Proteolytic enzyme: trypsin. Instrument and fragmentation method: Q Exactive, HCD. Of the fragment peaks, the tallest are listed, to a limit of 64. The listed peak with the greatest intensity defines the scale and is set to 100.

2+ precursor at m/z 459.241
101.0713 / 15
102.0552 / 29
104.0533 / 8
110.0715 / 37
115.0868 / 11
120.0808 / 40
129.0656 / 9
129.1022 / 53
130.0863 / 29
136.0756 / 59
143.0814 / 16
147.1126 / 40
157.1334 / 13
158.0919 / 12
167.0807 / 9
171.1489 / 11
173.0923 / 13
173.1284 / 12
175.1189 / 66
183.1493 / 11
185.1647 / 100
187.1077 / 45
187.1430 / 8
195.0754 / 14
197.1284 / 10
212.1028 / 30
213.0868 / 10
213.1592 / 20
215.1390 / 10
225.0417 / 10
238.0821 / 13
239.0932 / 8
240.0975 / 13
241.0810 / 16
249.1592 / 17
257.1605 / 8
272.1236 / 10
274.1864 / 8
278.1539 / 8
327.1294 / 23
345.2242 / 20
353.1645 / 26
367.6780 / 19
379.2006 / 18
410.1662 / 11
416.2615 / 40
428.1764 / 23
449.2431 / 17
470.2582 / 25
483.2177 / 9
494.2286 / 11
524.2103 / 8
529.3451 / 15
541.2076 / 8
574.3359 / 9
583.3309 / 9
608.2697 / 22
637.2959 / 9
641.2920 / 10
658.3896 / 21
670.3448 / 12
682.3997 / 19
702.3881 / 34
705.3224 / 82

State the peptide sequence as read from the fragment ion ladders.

Neutral precursor mass: 916.467 Da, from m/z 459.241 at charge 2+.

Beginning at water plus a proton (19.018), read the y ions from the C-terminus:
y1 147.1126: +128.0948 = K
y2 278.1539: +131.0413 = M
y3 379.2006: +101.0467 = T
y4 494.2286: +115.0280 = D
y5 608.2697: +114.0411 = N
y6 705.3224: +97.0527 = P
Last y ion to whole peptide (MH+): 212.15 = a mass that would fit L/I + V

These steps get as far as [212.15 Da]PNDTMK, leaving the gaps open.

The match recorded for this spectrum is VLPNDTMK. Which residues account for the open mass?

212.15 = VL (calculated 212.152)
Its calculated mass is 916.469 Da, and the precursor gives 916.467.

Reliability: high, 99%
What each peak is: 104.0533 = Imm-M; 129.1022 = y1-H2O+; 130.0863 = y1-NH3+; 147.1126 = y1+; 185.1647 = a2+; 213.1592 = b2+; 278.1539 = y2+; 327.1294 = int. PND; 353.1645 = y6++; 379.2006 = y3+; 428.1764 = int. PNDT; 494.2286 = y4+; 608.2697 = y5+; 705.3224 = y6+